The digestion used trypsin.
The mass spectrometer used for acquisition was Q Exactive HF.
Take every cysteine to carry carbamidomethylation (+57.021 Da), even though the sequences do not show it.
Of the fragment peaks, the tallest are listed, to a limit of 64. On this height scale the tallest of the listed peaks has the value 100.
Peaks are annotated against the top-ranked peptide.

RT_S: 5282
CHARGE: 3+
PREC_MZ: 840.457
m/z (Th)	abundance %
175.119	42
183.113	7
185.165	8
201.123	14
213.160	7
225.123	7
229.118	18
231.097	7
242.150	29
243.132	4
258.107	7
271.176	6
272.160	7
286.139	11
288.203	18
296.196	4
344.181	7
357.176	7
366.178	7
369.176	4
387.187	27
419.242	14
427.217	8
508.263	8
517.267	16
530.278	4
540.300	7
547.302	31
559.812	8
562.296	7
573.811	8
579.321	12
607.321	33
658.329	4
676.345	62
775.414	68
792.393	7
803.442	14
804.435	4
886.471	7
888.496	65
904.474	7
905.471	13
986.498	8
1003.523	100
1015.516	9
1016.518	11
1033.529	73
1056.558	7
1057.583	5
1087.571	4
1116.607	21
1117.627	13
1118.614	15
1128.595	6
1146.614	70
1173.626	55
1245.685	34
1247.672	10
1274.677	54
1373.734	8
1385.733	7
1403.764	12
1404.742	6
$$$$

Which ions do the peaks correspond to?
y1+ 175.12 | VT-H2O internal 183.11 | LV-CO internal 185.17 | VT internal 201.12 | LV internal 213.16 | b2-NH3+ 225.12 | VE internal 229.12 | TE internal 231.10 | b2+ 242.15 | EL internal 243.13 | EQ internal 258.11 | y2-NH3+ 271.18 | TGI internal 272.16 | GID internal 286.14 | y2+ 288.20 | TEL internal 344.18 | QVE internal 357.18 | VEH internal 366.18 | TGID internal 387.19 | y3+ 419.24 | PVTE internal 427.22 | b9-H2O++ 508.26 | b9++ 517.27 | y4-NH3+ 530.28 | PVTEL internal 540.30 | y4+ 547.30 | b10++ 573.81 | a5+ 579.32 | b5+ 607.32 | y5-H2O+ 658.33 | y5+ 676.35 | y6+ 775.41 | b7+ 803.44 | b8-H2O+ 886.47 | y7+ 888.50 | y8-NH3+ 986.50 | y8+ 1003.52 | b9-H2O+ 1015.52 | b9-H2O+ 13C 1016.52 | b9+ 1033.53 | y9+ 1116.61 | a10+ 1118.61 | b10-H2O+ 1128.60 | b10+ 1146.61 | y10+ 1173.63 | b11+ 1245.69 | y11+ 1274.68 | y12+ 1373.73 | b13-H2O+ 1385.73

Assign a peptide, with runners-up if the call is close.
LQVEHPVTELVTGIDLVEQMIR
P(correct): 0.99

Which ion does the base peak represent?
m/z 1003.523: y8+, the last 8 residues (DLVEQMIR), charge 1+.